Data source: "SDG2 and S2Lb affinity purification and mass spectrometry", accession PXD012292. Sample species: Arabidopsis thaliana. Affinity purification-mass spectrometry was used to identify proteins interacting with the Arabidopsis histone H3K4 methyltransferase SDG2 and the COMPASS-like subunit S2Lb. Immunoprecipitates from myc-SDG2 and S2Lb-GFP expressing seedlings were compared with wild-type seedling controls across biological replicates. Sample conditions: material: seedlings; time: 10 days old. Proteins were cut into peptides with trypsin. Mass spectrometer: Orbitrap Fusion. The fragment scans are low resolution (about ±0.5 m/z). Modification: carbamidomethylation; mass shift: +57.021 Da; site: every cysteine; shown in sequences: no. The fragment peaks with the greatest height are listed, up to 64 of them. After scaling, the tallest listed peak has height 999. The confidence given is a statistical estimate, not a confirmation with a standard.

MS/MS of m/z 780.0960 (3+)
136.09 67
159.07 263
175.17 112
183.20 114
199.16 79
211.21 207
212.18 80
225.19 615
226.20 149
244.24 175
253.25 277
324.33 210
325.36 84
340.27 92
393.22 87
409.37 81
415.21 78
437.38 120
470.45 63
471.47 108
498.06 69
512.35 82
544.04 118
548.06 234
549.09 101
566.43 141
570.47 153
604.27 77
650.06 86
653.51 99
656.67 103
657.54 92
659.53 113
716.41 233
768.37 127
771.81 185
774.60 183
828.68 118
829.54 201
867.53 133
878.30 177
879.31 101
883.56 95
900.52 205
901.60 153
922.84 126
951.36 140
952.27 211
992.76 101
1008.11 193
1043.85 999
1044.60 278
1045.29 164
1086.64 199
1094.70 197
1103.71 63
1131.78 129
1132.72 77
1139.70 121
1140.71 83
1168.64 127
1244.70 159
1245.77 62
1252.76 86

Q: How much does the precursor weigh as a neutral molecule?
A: Neutral mass: 2337.266 Da; formula: (m/z − 1.00728) × 3.

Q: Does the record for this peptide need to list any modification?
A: Yes, it has oxidation on M16.

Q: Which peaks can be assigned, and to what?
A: {"y1": 175.17, "y4": 512.35, "y5": 659.53, "y6": 716.41, "y7": 829.54, "y7^2": 415.21, "y8": 900.52, "y9": 1086.64, "y9^2": 544.04, "y14^2": 828.68, "y15^2": 878.30, "y17^2": 1008.11, "b2": 211.21, "b3": 324.33, "b4": 437.38, "b10": 1139.70, "b10^2": 570.47, "b11": 1252.76, "b5-H2O": 566.43, "a2": 183.20, "a4": 409.37, "imm(W)": 159.07, "b10 iso1": 1140.71}

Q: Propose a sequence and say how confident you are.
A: LPIIFVVENNLWAIGM[Oxidation]SHLR (confidence 0.99)

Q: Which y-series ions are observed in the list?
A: y1, y4, y5, y6, y7, y8, y9, y14, y15 and y17.

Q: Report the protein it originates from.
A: Pyruvate dehydrogenase E1 component subunit alpha-3, chloroplastic (PDH-E1 ALPHA, O24457), residues 247 to 266; number of other genes with the same peptide: 2.